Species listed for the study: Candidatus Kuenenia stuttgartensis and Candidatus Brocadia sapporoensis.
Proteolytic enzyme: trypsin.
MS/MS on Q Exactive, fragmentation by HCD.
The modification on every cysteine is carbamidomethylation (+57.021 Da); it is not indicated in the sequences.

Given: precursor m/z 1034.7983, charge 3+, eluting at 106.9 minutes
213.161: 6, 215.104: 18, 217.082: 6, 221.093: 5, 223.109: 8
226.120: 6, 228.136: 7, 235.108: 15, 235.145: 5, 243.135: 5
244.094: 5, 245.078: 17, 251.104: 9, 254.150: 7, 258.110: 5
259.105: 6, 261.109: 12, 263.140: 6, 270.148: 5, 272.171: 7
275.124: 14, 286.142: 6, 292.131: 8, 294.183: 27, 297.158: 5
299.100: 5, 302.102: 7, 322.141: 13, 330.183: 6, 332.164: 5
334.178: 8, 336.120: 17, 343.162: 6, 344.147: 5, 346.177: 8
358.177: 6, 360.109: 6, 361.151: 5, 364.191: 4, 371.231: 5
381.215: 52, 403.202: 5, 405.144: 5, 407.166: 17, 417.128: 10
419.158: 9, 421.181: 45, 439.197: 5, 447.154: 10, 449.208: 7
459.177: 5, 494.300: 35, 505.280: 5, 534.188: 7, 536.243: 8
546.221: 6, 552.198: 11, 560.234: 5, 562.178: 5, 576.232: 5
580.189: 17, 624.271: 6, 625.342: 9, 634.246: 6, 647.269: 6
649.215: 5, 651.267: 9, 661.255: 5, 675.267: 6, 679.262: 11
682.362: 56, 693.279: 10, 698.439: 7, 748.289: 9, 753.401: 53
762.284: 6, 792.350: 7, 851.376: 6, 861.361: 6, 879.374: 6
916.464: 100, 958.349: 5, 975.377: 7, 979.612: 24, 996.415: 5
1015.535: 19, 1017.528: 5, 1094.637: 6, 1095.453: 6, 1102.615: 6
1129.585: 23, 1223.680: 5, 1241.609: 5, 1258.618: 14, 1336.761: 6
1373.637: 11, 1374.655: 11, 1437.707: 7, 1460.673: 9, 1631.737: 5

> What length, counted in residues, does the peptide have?
It contains 29 residues.

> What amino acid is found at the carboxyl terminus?
K, lysine.

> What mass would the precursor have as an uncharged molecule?
Multiplying (m/z − 1.00728) by 3 gives a neutral mass of 3101.373 Da.

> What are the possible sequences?
VDEDGYLSYAVDGSGNSDENVYAGMLSFK
Estimated confidence: near certain

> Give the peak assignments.
916.464 y8+; 682.362 y6+; 753.401 y7+; 381.215 y3+; 494.300 y4+; 294.183 y2+; 1129.585 y10+; 1015.535 y9+; 215.104 b2+; 336.120 int. DGY; 245.078 int. DE; 235.108 int. YA; 1258.618 y11+; 322.141 int. SYA; 1373.637 y12+; 679.262 b6+; 417.128 int. DEDG; 625.342 y5+; 1460.673 y13+; 251.104 int. SY; 651.267 a6+; 223.109 int. SY-CO; 334.178 int. GYL; 292.131 int. YAG; 449.208 int. DGYL; 302.102 int. EDG; 792.350 b7+; 286.142 int. AVD; 861.361 b8-H2O+; 360.109 int. DED; 263.140 int. VY; 851.376 y16-NH3++; 879.374 b8+; 259.105 int. SGN; 343.162 int. ENV; 217.082 int. DE-CO; 221.093 int. GY; 332.164 int. MLS; 661.255 b6-H2O+; 459.177 b4+; 1631.737 y15+; 244.094 int. EN; 235.145 int. VY-CO; 344.147 b3+; 364.191 y3-NH3+

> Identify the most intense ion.
Peak m/z 916.464 -> y8+: the last 8 residues (YAGMLSFK), charge 1+.

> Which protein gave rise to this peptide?
Putative outer membrane protein (OMP) (KSMBR1_1628, Q1PZX1, Kuenenia stuttgartiensis), residues 283 to 311 (other genes whose proteins hold it: 1).

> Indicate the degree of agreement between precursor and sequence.
Error in ppm: +9.1 (calculated m/z 1034.7889).